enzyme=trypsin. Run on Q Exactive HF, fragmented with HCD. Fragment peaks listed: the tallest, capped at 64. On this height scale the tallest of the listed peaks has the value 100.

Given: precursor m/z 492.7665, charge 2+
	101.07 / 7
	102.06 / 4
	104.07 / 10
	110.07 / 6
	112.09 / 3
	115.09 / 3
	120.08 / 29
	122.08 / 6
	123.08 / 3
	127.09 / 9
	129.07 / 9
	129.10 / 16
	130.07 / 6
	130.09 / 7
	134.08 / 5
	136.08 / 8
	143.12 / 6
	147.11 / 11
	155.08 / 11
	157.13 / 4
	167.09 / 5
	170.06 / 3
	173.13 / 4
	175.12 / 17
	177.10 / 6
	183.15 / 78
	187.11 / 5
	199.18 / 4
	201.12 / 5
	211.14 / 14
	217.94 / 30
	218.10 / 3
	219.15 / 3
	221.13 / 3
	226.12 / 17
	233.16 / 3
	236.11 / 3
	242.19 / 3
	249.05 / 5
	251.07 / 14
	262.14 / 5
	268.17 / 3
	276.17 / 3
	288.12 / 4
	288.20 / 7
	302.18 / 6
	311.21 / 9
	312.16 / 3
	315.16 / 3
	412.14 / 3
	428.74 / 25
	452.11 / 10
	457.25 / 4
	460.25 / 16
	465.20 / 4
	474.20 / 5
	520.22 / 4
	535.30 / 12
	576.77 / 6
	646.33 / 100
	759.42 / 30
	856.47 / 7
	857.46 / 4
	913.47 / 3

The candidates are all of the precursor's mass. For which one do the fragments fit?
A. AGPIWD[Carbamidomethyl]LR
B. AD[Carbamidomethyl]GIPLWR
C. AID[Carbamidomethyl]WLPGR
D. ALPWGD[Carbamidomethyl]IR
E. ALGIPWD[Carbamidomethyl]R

Chosen: A (AGPIWD[Carbamidomethyl]LR). Matched b and y fragment ions: 10 for A, 2 for B, 2 for C, 4 for D and 2 for E.

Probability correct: 90%
Marked peaks: 101.07: a2 | 112.09: immonium R-NH3 | 129.07: b2 | 175.12: y1 | 226.12: b3 | 268.17: int(GPI) | 288.20: y2 | 315.16: y4-NH3^2 | 428.74: y6^2 | 457.25: y7^2 | 460.25: y3 | 646.33: y4 | 759.42: y5 | 856.47: y6